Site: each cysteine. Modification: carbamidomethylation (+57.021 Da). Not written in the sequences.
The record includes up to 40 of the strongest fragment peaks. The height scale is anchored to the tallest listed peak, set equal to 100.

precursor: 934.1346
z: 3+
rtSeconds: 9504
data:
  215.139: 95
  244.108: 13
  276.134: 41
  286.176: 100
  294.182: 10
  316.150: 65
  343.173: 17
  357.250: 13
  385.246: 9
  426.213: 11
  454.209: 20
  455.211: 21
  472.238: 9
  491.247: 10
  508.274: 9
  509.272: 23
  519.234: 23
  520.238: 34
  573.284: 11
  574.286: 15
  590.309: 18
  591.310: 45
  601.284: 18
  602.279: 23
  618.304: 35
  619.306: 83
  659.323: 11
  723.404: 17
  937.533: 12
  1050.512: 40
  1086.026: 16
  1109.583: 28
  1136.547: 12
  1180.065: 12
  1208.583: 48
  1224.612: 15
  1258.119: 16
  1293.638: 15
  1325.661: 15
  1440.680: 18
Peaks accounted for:
- b3, 286.176
- b2, 215.139
- y23++, 1208.583
- internal QF, 276.134
- y19++, 1050.512
- y10, 1109.583
- y4, 509.272
- y13, 1440.680
- y6, 723.404
- y20++, 1086.026
- y24++, 1258.119
- y25++, 1293.638
- y11, 1224.612
- y12, 1325.661
- a4, 357.250
- y22++, 1180.065
- y8, 937.533
- y21++, 1136.547
- y2, 294.182
- b4, 385.246
Proposed sequence: TLAVGSTAPDFTAKDTN[Deamidated]GDTITLSQFK (prob. 99%)
Modified residues: deamidation on N17 | Molecular formula: C122H194N30O45 | Explained intensity: 53% | Bond coverage: 15 of 26 | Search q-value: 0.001 | Order not fixed by the main ion series: T1-L2, P9-K14, G18-D19, T20-I21, T22-L23, S24-Q25, F26-K27

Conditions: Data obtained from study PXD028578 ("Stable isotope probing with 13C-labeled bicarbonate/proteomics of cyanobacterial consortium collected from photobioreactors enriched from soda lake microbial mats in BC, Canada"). The sample originates from Phormidium sp. OSCR. Sample details: material: cell pellet; treatment: 13C-bicarbonate (2% 13C); setting: stirred photobioreactor, 16:8 h light:dark. The proteins were cleaved with trypsin. Spectra were acquired by HCD fragmentation; the instrument was Q Exactive.